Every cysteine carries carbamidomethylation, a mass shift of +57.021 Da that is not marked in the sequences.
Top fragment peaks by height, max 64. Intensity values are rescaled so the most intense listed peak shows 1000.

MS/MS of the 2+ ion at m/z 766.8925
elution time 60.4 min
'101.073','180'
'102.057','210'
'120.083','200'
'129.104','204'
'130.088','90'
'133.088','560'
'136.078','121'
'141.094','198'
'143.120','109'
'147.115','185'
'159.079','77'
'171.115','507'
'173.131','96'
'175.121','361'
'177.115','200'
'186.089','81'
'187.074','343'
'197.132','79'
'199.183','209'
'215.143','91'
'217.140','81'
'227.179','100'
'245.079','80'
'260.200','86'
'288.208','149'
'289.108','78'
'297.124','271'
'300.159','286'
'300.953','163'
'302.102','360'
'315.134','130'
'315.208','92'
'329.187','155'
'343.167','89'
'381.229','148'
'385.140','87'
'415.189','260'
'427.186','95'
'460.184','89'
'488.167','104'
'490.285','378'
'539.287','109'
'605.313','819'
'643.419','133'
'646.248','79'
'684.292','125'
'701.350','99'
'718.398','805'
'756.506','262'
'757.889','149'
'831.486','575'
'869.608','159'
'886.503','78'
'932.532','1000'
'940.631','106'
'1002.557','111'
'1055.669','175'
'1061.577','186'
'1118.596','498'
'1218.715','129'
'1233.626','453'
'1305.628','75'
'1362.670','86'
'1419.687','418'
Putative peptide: IGEDGETLIDW(+15.99)IR
How sure: strong
Mods: oxidation on W11; Formula: C67H105N17O24; Calculated mass: 1531.7518 Da; Explained intensity: 63%; Bonds covered: 12 of 12
Ion assignments: 102.057 = imm E, 143.120 = a2, 159.079 = GE-28 internal, 171.115 = b2, 175.121 = y1, 187.074 = GE internal, 197.132 = TL-18 internal, 199.183 = LI-28 internal, 215.143 = TL internal, 227.179 = LI internal, 245.079 = ED internal, 288.208 = y2, 300.159 = b3, 302.102 = GED internal, 415.189 = b4, 490.285 = y3, 605.313 = y4, 684.292 = b7-18, 701.350 = y12-18^2, 718.398 = y5, 757.889 = p-18^2, 831.486 = y6, 932.532 = y7, 1061.577 = y8, 1118.596 = y9, 1233.626 = y10, 1362.670 = y11, 1419.687 = y12

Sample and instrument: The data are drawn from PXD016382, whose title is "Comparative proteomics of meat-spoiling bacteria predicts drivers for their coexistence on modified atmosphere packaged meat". The enzyme used for digestion was trypsin. Instrument used: Q Exactive HF-X. Fragmentation used: HCD.